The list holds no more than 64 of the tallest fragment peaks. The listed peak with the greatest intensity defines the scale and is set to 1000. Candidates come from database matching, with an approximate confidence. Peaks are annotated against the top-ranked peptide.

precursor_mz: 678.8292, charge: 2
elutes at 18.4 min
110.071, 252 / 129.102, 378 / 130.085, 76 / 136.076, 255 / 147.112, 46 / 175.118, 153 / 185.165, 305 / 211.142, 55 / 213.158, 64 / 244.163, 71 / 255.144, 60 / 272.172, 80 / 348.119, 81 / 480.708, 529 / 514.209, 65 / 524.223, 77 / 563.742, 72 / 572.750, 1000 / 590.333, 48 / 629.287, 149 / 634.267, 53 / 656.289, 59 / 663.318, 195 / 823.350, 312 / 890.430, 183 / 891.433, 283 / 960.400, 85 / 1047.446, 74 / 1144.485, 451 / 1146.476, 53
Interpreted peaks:
- 175.118: y1
- 272.172: y2
- 663.318: y5
- 823.350: y6
- 960.400: y7
- 480.708: y7++
- 1047.446: y8
- 524.223: y8++
- 1144.485: y9
- 572.750: y9++
- 629.287: y10++
- 213.158: b2
- 255.144: y2-NH3
- 563.742: y9-H2O++
- 185.165: a2
- 211.142: int. LP
- 110.071: imm(H)
- 136.076: imm(Y)
Interpretation: VLPSHC(+57.02)YNNPR
Confidence: 0.99
PTMs: carbamidomethylation on C6; Calculated monoisotopic mass: 1355.6405 Da; Cleavages seen: 8 of 10; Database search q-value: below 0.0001; Protein match: Laminin subunit gamma-1 (A0A7M7G9M7); Location: 1605-1615; Taxon: Nasonia vitripennis; Observed mass: 1355.644 Da

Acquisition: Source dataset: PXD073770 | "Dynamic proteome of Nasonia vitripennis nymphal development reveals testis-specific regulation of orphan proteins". Sample organism: Nasonia vitripennis. Proteolysis was carried out with trypsin. Instrument | Q Exactive HF.